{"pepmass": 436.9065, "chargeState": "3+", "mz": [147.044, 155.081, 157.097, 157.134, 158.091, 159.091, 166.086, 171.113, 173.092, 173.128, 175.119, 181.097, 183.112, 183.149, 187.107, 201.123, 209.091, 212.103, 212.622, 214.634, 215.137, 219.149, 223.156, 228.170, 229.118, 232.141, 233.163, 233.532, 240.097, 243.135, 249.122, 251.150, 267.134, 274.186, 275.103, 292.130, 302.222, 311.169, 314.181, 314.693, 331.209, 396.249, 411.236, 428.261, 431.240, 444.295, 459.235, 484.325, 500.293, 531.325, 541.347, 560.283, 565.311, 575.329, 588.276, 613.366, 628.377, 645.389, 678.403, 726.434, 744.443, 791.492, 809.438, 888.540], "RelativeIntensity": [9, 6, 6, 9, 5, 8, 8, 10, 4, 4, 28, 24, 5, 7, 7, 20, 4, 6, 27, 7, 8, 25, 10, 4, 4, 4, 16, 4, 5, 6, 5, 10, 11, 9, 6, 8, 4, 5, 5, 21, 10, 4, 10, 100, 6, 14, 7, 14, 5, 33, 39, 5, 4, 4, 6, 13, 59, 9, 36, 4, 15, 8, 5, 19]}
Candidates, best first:
1) YQEPLHLPGVR	0.99
Mods: none; Molecular formula: C60H93N17O16; Calculated mass: 1307.6986 Da; Precursor error: -0.7 ppm; Cleavages seen: 9 of 10; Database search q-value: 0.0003; Source protein: Propionyl-CoA carboxylase alpha chain, mitochondrial (PCCA, P05165); Location: 420-430; Observed mass: 1307.698 Da; Termini: one end was not made by the enzyme
Annotated peaks: 428.261 is y(4), 541.347 is y(5), 678.403 is y(6), 175.119 is y(1), 888.540 is y(8), 331.209 is y(3), 411.236 is y(4)-17, 274.186 is y(2), 292.130 is b(2), 791.492 is y(7), 214.634 is y(4)^2, 275.103 is b(2)-17, 500.293 is y(9)-18^2, 158.091 is y(1)-17, 314.181 is y(3)-17, 396.249 is y(7)^2

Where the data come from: Sample: Homo sapiens. The sample: material: cells; extract: streptavidin pull-down of biotinylated proteins. Protease: trypsin. Tandem mass spectra were obtained on Q Exactive HF. Processing: isotope clusters collapsed and converted to charge 1; other peaks left as measured.